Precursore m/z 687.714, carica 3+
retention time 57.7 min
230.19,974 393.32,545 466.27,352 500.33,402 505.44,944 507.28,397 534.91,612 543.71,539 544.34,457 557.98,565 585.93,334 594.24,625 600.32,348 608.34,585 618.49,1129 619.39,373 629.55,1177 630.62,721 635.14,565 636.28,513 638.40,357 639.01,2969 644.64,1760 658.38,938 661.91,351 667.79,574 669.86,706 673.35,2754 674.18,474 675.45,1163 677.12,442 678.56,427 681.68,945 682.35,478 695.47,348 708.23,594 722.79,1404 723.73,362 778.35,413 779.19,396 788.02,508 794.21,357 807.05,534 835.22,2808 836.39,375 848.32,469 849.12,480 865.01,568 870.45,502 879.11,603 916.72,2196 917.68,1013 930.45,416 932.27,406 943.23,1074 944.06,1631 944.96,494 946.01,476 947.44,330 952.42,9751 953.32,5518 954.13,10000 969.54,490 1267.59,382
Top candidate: (+229.16)-YGGSTVAAGVVTEIK(+229.16)E with a sodium ion in place of a proton (+21.982 Da); the site is not settled (very likely)
Protein: HBS1-like protein (Hbs1l, Q69ZS7) | Residues: 667-682 | Taxon: Mus musculus | Neutral mass: 2060.120 Da
Assignments: y2 505.44; y3 618.49; y5 870.45; y6 969.54; y7^2+ 534.91; y15^2+ 835.22; b1 393.32; b3 507.28; b4 594.24; b5 695.47; b13^2+ 722.79; parent-H2O^3+ 681.68; y3 iso1 619.39

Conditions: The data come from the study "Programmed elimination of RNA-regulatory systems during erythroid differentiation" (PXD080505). The study's record names Homo sapiens and Mus musculus. Recorded for this sample: material: sorted blood reticulocytes; method: TMT multiplexed, SPS-MS3 with FAIMS; fraction: BPRP fraction 03. For digestion, trypsin was used. Spectra were acquired by CID fragmentation. Fragment masses are of low resolution, good to about 0.5 m/z.